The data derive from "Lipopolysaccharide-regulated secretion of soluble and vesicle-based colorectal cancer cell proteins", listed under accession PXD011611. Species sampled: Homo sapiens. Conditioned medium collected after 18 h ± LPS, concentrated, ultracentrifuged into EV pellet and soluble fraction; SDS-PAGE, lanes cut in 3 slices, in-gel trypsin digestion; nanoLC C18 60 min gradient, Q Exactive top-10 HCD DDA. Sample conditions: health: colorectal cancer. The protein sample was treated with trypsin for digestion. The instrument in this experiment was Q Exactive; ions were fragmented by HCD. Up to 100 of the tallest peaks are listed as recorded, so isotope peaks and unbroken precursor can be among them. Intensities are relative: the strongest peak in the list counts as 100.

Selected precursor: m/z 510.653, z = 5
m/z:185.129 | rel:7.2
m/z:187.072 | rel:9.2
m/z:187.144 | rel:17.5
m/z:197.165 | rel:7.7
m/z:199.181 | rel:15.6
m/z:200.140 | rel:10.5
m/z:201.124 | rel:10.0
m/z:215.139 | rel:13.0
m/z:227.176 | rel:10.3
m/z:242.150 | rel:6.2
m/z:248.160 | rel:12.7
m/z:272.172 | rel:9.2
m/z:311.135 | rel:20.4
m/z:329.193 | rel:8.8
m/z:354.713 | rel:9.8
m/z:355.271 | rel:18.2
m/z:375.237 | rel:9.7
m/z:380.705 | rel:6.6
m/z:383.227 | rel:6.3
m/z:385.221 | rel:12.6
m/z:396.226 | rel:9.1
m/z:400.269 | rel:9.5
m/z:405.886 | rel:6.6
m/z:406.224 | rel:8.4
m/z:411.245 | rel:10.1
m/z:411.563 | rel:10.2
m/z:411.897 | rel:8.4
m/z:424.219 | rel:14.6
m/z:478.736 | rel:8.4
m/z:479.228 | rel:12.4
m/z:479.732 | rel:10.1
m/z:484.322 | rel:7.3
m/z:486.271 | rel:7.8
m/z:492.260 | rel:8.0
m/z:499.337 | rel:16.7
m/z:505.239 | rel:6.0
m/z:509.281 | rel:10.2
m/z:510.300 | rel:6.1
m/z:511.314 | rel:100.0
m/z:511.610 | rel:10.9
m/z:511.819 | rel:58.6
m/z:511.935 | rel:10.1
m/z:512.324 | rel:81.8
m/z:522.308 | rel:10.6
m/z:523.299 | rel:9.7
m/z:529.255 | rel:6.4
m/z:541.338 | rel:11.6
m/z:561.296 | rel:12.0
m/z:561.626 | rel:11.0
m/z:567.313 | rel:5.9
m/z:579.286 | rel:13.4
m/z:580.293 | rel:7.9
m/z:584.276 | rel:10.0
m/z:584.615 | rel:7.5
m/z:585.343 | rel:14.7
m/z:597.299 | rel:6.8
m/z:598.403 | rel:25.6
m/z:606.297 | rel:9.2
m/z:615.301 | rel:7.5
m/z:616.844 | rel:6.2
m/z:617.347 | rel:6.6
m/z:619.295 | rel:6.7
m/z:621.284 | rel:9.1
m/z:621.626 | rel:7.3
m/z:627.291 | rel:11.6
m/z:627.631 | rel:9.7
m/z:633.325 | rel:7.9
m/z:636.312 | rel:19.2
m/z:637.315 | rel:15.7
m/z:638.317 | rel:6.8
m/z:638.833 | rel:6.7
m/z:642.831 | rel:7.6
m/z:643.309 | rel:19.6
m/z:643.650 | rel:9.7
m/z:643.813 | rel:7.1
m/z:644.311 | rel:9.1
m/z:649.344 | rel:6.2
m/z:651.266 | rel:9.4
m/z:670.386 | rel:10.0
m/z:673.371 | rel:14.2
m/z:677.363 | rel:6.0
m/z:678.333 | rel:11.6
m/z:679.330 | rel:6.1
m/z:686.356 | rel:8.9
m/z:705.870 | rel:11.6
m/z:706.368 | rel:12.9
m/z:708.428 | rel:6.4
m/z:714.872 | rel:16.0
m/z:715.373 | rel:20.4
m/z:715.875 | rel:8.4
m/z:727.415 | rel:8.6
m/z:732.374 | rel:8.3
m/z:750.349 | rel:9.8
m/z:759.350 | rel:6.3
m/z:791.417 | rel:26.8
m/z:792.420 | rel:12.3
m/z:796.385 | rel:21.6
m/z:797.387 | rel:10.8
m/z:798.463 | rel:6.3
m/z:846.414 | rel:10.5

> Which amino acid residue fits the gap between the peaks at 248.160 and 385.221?
The gap comes to 137.061. The residue that fits is histidine (H), residue mass 137.059.

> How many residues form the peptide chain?
Its length is 22 residues.

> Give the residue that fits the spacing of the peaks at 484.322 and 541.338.
Observed 57.016, residue mass 57.021, matched to glycine (G).

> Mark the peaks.
248.160 y2, 385.221 y3, 585.343 y5, 732.374 y6, 846.414 y7, 584.276 y15(3+), 627.291 y16(3+), 355.271 b3, 484.322 b4, 541.338 b5, 670.386 b6, 642.831 b11(2+), 686.356 b12(2+), 714.872 b13(2+), 478.736 y8-18(2+), 479.228 y8-17(2+), 677.363 b12-18(2+), 705.870 b13-18(2+), 706.368 b13-17(2+), 486.271 internal ESRL, 479.732 y8-17(2+) 13C, 584.615 y15(3+) 13C, 627.631 y16(3+) 13C, 715.373 b13(2+) 13C, 715.875 b13(2+) 13C2

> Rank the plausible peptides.
KLLEGEESRLESGM(ox)QNM(ox)SIHTK
ID confidence: firm, 99%
Other contenders: none close

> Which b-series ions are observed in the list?
b3, b4, b5, b6, b11, b12 and b13.

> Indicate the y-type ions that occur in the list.
y2, y3, y5, y6, y7, y15 and y16.

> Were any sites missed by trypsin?
The number of missed sites is 2: after K1 and R9.